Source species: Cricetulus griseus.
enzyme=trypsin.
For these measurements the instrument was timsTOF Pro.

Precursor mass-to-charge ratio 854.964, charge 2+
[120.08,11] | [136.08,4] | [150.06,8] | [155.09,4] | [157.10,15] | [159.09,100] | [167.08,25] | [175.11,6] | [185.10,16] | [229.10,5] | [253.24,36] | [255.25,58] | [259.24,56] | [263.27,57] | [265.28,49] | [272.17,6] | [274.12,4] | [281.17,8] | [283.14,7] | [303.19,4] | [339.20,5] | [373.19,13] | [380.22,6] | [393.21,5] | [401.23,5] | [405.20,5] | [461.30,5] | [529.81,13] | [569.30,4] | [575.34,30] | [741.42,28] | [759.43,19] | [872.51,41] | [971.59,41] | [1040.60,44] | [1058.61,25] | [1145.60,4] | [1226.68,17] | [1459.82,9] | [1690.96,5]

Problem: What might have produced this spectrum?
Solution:
1. (+304.21)-GVNPSLVSWLTTM	0.99

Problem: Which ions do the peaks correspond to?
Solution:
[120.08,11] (?) | [136.08,4] (?) | [150.06,8] (?) | [155.09,4] (?) | [157.10,15] (?) | [159.09,100] (imm W) | [167.08,25] (?) | [175.11,6] (?) | [185.10,16] (?) | [229.10,5] (?) | [253.24,36] (?) | [255.25,58] (?) | [259.24,56] (?) | [263.27,57] (?) | [265.28,49] (?) | [272.17,6] (?) | [274.12,4] (?) | [281.17,8] (?) | [283.14,7] (?) | [303.19,4] (?) | [339.20,5] (?) | [373.19,13] (internal VSW) | [380.22,6] (?) | [393.21,5] (?) | [401.23,5] (?) | [405.20,5] (?) | [461.30,5] (b2) | [529.81,13] (?) | [569.30,4] (?) | [575.34,30] (b3) | [741.42,28] (b5-H2O) | [759.43,19] (b5) | [872.51,41] (b6) | [971.59,41] (b7) | [1040.60,44] (b8-H2O) | [1058.61,25] (b8) | [1145.60,4] (?) | [1226.68,17] (b9-H2O) | [1459.82,9] (?) | [1690.96,5] (?)

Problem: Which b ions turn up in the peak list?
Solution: b2, b3, b5, b6, b7 and b8.

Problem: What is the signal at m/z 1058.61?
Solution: At m/z 1058.61: b8, corresponding to the first 8 residues (GVNPSLVS), charge 1+.